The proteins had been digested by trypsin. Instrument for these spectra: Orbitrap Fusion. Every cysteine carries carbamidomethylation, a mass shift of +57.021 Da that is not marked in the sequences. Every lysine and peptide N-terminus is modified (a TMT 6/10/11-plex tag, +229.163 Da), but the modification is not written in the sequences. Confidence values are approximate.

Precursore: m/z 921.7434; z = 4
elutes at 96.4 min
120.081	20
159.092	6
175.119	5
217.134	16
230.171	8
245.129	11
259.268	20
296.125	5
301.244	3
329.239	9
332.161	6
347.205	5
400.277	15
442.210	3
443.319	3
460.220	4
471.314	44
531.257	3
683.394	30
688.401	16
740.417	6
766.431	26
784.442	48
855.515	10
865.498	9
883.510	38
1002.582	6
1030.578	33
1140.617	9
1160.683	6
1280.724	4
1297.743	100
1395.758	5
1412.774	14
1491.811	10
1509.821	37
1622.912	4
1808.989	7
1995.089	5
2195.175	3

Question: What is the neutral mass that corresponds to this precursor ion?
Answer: Take the m/z, subtract 1.00728, multiply what remains by 4, and you get 3682.944 Da.

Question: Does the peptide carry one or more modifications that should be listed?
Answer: Reportable modification: yes; deamidation on N20.

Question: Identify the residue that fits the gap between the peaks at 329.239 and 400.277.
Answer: Observed 71.038, residue mass 71.037, matched to alanine (A).

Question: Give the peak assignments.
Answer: y9 1297.743, b6 784.442, b3 471.314, b7 883.510, y11 1509.821, b8 1030.578, b5 683.394, b6-18 766.431, immonium F 120.081, y6 688.401, int(FP-28) 217.134, b2 400.277, y10 1412.774, int(FP) 245.129, a7 855.515, y11-18 1491.811, b7-18 865.498, b1 329.239, cleaved tag 230.171, y13 1808.989, int(PFS) 332.161, immonium W 159.092, y8 1160.683, a8 1002.582, y3 347.205, y15 1995.089, y10-17 1395.758, y1 175.119, int(PFSQ) 460.220, y12 1622.912, y9-17 1280.724, a1 301.244, y17 2195.175, int(PFSQA) 531.257, a3 443.319

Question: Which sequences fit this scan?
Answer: VAAPDTVFPFSQAESVWLPN(+0.98)HKDVLETAR (99%)

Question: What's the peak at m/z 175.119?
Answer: The identity of the m/z 175.119 peak is y1: the last residue (R), charge 1+.

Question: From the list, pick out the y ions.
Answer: y1, y3, y6, y8, y9, y10, y11, y12, y13, y15 and y17.